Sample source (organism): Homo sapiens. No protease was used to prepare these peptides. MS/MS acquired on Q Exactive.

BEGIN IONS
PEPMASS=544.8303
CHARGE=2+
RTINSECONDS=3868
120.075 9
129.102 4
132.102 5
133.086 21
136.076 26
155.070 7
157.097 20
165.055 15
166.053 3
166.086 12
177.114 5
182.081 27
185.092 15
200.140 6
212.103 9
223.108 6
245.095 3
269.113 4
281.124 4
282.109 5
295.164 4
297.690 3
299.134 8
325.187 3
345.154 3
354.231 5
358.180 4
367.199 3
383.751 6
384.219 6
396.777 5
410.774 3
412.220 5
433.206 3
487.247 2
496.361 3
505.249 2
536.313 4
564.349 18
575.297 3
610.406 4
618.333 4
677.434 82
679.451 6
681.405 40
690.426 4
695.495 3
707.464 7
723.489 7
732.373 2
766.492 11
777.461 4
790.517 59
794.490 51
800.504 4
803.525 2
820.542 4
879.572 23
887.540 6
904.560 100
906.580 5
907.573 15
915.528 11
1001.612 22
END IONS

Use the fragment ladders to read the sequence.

The neutral mass of the precursor (m/z 544.8303, 2+) is 1087.646 Da.

y-ion ladder, read starting at the C-terminus, from H2O plus a proton (19.018):
y1 182.081: +163.063 = Y
y2 295.164: +113.083 = L/I
y4 564.349: +269.185 = perhaps L/I + R (order unknown)
y5 677.434: +113.085 = L/I
y6 790.517: +113.083 = L/I
y7 904.560: +114.043 = N
y8 1001.612: +97.052 = P
The gap from the last y ion to the whole peptide (MH+) is 87.04, which corresponds to S

b ions read from the N-terminal end; the starting point is a proton (1.007):
b2 185.092: +184.085 = perhaps P + S (order unknown)
b3 299.134: +114.042 = N
b4 412.220: +113.086 = L/I
b6 681.405: +269.185 = perhaps L/I + R (order unknown)
b7 794.490: +113.085 = L/I
b8 907.573: +113.083 = L/I
Subtracting water and the last b ion from MH+: 163.07 = Y

Between the cleavages of b 681.405 and y 564.349, by the precursor mass: 156.09 = R

The peptide matched here is SPNILRLIY; its mass is calculated as 1087.639 Da. Caveat: nothing in these steps tells L from I.

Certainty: secure, 99%
Marked peaks: y1 at 182.08, y2 at 295.16, y4 at 564.35, y5 at 677.43, y6 at 790.52, y7 at 904.56, y8 at 1001.61, b2 at 185.09, b3 at 299.13, b4 at 412.22, b6 at 681.41, b7 at 794.49, b8 at 907.57, y7-NH3 at 887.54, b3-H2O at 281.12, b3-NH3 at 282.11, b7-NH3 at 777.46, a2 at 157.10, a7 at 766.49, a8 at 879.57, prec-NH3 2+ at 536.31, internal PN at 212.10, internal PNI at 325.19, internal ILRL at 496.36, imm Y at 136.08